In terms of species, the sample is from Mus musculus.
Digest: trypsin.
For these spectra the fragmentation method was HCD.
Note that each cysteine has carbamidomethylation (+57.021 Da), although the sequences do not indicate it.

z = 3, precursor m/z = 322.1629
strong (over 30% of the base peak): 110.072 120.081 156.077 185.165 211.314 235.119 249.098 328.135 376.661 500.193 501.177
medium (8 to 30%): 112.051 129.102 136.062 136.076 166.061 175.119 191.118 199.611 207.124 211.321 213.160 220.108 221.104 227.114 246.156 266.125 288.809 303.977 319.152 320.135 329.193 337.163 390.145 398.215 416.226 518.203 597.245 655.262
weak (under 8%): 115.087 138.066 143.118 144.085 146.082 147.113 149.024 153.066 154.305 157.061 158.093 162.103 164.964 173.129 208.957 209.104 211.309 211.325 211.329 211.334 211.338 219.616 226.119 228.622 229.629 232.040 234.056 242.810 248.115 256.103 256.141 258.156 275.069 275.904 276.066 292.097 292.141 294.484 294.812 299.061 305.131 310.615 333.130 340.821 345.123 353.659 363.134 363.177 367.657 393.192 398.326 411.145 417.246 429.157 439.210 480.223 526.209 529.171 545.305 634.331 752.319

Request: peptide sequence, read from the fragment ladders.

Neutral mass 963.467 Da (precursor m/z 322.1629, 3+).

y series | from C-terminus | start H2O + H+ (19.018):
y1 156.077: +137.059 = H
y2 227.114: +71.037 = A
y3 390.145: +163.031 = M(+31.99)
y4 518.203: +128.058 = Q
y5 655.262: +137.059 = H
y6 752.319: +97.057 = P
Remainder from the last y ion to MH+: 212.16 = tentatively L/I + V, order unknown

These singly charged ions give only part of the sequence: [gap 212.16]PHQM(diox)AH.

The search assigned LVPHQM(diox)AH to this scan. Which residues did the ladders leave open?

212.16 Da is LV, whose residues add up to 212.152.
Peptide mass: 963.460 Da (calculated).

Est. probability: 90%
Annotation:
mz,ion
110.072,imm H
328.135,y5++
185.165,a2
156.077,y1
376.661,y6++
500.193,y4-H2O
501.177,y4-NH3
655.262,y5
518.203,y4
227.114,y2
597.245,int. PHQM(diox)A
390.145,y3
213.160,b2
526.209,int. PHQM(diox)
138.066,y1-H2O
363.134,int. QM(diox)A
209.104,y2-H2O
752.319,y6
363.177,int. PHQ
429.157,int. HQM(diox)